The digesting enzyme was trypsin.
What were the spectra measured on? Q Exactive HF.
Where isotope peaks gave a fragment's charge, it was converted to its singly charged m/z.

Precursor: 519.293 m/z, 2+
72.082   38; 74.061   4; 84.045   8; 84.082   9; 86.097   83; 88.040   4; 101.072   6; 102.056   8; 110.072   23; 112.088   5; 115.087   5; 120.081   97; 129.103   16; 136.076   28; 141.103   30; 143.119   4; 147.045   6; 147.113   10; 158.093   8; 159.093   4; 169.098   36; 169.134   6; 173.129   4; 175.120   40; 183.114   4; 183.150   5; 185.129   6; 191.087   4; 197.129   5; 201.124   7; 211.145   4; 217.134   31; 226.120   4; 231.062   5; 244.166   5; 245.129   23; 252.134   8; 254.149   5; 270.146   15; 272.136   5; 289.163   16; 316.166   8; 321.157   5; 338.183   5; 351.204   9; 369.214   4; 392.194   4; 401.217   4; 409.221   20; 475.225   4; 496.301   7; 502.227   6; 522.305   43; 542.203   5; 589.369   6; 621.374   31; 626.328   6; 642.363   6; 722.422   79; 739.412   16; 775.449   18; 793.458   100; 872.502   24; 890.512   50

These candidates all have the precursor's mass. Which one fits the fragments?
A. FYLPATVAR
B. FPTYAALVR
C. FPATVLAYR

Final answer: C, FPATVLAYR. Counting the matched b and y ions gives 2 for A, 4 for B and 10 for C.

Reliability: confident
Peak identities: 793.458 [y7] | 120.081 [imm F] | 86.097 [imm L/I] | 722.422 [y6] | 890.512 [y8] | 522.305 [y4] | 175.120 [y1] | 72.082 [imm V] | 169.098 [PA internal] | 621.374 [y5] | 217.134 [a2] | 141.103 [PA-CO internal] | 136.076 [imm Y] | 872.502 [y8-H2O] | 245.129 [b2] | 409.221 [y3] | 775.449 [y7-H2O] | 270.146 [PAT internal] | 252.134 [PAT-H2O internal] | 316.166 [b3] | 158.093 [y1-NH3] | 201.124 [TV internal] | 185.129 [LA internal] | 321.157 [y2-NH3] | 112.088 [imm R-NH3] | 338.183 [y2] | 392.194 [y3-NH3] | 74.061 [imm T] | 183.114 [TV-H2O internal] | 369.214 [PATV internal] | 173.129 [TV-CO internal]